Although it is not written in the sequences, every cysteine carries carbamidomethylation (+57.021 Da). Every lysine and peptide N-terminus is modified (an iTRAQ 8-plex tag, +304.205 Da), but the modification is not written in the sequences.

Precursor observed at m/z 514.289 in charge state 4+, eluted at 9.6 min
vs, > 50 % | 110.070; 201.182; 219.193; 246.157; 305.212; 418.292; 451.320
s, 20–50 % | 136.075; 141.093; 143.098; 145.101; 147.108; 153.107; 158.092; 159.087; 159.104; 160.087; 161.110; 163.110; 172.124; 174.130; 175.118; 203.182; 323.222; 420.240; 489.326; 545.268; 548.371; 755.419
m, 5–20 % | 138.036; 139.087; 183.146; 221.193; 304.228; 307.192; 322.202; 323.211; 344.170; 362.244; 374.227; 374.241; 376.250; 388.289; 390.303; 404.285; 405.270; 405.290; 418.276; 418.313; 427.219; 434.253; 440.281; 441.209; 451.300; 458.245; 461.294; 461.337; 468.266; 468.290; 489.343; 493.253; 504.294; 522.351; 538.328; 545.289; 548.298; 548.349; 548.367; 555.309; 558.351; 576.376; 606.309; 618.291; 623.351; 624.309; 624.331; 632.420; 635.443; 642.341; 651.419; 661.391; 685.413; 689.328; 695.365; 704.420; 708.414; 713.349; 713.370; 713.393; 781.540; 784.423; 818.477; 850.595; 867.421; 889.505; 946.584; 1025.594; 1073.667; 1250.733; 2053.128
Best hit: IASQNAENLSSSPK
How sure: highly likely
Not ruled out: n/a
Modifications: only the fixed ones; Formula: C73[13C]14H148N24[15N]2O30; Cleavages seen: 8 of 13; Precursor neutral mass: 2053.127 Da
Fragment matches:
y1: 451.320
y2: 548.371
b1: 418.292
b2: 489.326
b3: 576.376
b4: 704.420
b5: 818.477
b6: 889.505
b3-H2O: 558.351
a1: 390.303
a2: 461.337
tag ion: 305.212

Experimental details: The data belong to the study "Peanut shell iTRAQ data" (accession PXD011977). Species: Arachis hypogaea. Conditions of this sample: run type: fraction series; material: shell; extract: high-pH reversed-phase peptide fraction; itraq channels: mixed treatment conditions. Digestion was done with trypsin. What were the spectra measured on? TripleTOF 5600.